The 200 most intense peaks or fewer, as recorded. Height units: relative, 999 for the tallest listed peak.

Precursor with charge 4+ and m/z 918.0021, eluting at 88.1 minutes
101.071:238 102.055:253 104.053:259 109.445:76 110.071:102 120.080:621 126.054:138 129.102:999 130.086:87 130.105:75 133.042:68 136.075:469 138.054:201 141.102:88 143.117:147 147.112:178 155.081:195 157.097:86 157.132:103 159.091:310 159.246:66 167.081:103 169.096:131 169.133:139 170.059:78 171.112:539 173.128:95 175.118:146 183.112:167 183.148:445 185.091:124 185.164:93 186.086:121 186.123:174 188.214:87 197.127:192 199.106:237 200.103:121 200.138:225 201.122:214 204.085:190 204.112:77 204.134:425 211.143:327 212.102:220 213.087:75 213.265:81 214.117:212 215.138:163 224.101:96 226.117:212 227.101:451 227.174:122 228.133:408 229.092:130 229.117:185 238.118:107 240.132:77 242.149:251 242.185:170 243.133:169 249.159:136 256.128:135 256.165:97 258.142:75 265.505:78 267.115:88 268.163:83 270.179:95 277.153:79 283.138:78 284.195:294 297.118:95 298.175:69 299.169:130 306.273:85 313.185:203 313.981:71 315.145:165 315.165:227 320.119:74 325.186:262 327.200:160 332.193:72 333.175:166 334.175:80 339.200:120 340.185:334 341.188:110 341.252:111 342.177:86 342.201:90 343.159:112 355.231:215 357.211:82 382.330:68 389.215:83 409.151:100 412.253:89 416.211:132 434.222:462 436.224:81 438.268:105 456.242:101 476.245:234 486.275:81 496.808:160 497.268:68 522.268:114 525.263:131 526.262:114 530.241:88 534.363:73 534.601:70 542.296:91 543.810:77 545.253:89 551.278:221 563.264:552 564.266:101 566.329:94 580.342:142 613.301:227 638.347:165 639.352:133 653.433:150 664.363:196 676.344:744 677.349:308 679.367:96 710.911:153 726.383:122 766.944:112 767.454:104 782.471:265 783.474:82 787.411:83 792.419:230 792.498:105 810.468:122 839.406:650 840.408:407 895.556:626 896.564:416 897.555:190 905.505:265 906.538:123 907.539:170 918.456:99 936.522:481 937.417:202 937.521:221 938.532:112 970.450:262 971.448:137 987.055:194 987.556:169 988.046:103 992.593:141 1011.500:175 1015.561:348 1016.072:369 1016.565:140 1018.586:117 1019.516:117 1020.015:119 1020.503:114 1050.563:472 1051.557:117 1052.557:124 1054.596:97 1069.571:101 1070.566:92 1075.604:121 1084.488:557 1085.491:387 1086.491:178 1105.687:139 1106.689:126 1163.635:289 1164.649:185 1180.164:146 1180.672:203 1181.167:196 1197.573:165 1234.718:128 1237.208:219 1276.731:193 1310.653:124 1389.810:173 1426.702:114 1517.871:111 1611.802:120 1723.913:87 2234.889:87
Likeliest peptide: IKVVNVELPIEANLVWQLGKDLLNMYIETEGK 0.99
Backbone bonds with an ion: 21 of 31
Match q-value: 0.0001
Protein match: Heat shock protein 105 kDa (HSPH1, Q92598)
Organism: Homo sapiens
Order not fixed by the main ion series: I1-K2, V4-V6, A12-L14, W16-D21
Matched peaks: immonium Q at 101.071 | immonium E at 102.055 | immonium M at 104.053 | y1-H2O at 129.102 | y1-NH3 at 130.086 | y1-H2O M+1 at 130.105 | immonium Y at 136.075 | y1 at 147.112 | immonium W at 159.091 | y2-H2O at 186.123 | y2 at 204.134 | b2 at 242.185 | internal ANL at 299.169 | internal VVN at 313.185 | y3-H2O at 315.165 | internal NLV at 327.200 | y3 at 333.175 | y3 M+1 at 334.175 | internal ELP at 340.185 | internal ELP M+1 at 341.188 | b3 at 341.252 | internal VEL at 342.201 | internal NVE at 343.159 | internal KDL at 357.211 | internal NMY at 409.151 | internal VVNV at 412.253 | y4-H2O at 416.211 | y4 at 434.222 | internal NVEL at 456.242 | b9²⁺ at 496.808 | internal PIEAN at 525.263 | y5-H2O at 545.253 | y5 at 563.264 | y5 M+1 at 564.266 | internal PIEANL at 638.347 | internal PIEANL M+1 at 639.352 | b6 at 653.433 | y6 at 676.344 | y6 M+1 at 677.349 | b14²⁺ at 766.944 | b14²⁺ M+1 at 767.454 | b7 at 782.471 | b7 M+1 at 783.474 | y7 at 839.406 | y7 M+1 at 840.408 | b8 at 895.556 | b8 M+1 at 896.564 | b8 M+2 at 897.555 | y8 at 970.450 | y8 M+1 at 971.448 | y17²⁺ at 1019.516 | y17²⁺ M+1 at 1020.015 | y17²⁺ M+2 at 1020.503 | y9 at 1084.488 | y9 M+1 at 1085.491 | y9 M+2 at 1086.491 | b10 at 1105.687 | b10 M+1 at 1106.689 | b21²⁺ at 1180.164 | b21²⁺ M+1 at 1180.672 | b21²⁺ M+2 at 1181.167 | y10 at 1197.573 | b11 at 1234.718 | y11 at 1310.653

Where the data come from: Sample species: Homo sapiens. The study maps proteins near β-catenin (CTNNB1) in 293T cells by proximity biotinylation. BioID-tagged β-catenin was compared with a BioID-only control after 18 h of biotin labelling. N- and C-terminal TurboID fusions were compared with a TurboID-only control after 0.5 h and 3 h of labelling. Experimental condition: strain: HEK293T; material: cells, streptavidin pull-down of biotinylated proteins; treatment: biotin; dose: 500 µM biotin; time: 3 h biotin labelling; medium: DMEM with 10% fetal bovine serum. The enzyme used for digestion was trypsin. Data were collected with HCD fragmentation on LTQ Orbitrap Velos.